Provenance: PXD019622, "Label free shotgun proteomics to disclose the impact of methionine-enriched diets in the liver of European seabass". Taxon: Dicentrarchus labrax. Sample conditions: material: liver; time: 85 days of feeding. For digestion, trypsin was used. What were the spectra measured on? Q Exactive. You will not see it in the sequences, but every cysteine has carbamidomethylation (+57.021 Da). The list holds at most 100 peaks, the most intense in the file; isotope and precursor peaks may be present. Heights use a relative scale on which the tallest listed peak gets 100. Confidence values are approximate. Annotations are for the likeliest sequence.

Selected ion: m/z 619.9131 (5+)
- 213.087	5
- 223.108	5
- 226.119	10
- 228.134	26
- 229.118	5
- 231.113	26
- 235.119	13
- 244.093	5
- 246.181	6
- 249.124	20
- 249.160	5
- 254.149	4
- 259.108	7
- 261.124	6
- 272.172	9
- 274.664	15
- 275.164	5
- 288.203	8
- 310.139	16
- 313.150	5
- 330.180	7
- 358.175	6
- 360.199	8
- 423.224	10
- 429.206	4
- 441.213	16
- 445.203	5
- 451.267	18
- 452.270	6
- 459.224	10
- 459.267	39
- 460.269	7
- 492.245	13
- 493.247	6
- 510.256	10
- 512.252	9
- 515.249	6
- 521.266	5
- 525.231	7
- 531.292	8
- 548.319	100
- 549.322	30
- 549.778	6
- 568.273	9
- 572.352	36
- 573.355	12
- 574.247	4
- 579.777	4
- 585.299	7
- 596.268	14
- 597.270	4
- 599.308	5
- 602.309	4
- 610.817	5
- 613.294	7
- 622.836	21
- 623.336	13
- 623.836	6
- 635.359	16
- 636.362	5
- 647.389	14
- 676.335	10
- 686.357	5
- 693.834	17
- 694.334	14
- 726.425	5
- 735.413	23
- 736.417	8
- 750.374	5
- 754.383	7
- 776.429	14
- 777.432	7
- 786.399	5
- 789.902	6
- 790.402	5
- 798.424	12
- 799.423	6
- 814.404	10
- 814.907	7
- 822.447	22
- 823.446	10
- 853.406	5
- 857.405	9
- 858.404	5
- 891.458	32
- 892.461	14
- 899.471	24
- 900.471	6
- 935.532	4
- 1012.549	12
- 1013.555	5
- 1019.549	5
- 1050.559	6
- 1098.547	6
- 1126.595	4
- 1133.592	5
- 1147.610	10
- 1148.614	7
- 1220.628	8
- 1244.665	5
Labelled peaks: 249.124 = a2; 259.108 = b2-H2O; 274.664 = y4(2+); 275.164 = y4(2+)+i; 288.203 = y2; 330.180 = int SNK; 358.175 = b3-H2O; 445.203 = int SNKD; 451.267 = y3; 452.270 = y3+i; 459.224 = b4-H2O; 531.292 = y4-NH3; 548.319 = y4; 549.322 = y4+i; 579.777 = b10-H2O(2+); 602.309 = y10-NH3(2+); 610.817 = y10(2+); 647.389 = y5; 676.335 = y11(2+); 686.357 = y18(3+); 693.834 = b12-H2O(2+); 694.334 = b12-H2O(2+)+i; 750.374 = b13-H2O(2+); 754.383 = y13(2+); 776.429 = y6; 777.432 = y6+i; 789.902 = y14(2+); 790.402 = y14(2+)+i; 814.404 = b15-H2O(2+); 814.907 = b15-H2O(2+)+i; 891.458 = y7; 892.461 = y7+i; 1019.549 = y8; 1133.592 = y9; 1220.628 = y10
Leading candidate: EFVTAPHWAHLDIAGVMSNKDEVPYLR (99%)
Monoisotopic mass: 3094.5335 Da | Intensity explained: 41% | Source protein: Cytosol aminopeptidase (lap3, A0A8P4GE50) | Residues: 470-496 | Measured neutral mass: 3094.529 Da
Looks chimeric with: LNITYPMLFK, charge 2, m/z 620.34; its peaks: 228.134 = b2; 635.359 = y5; 798.424 = y6; 899.471 = y7; 1012.549 = y8; 1126.595 = y9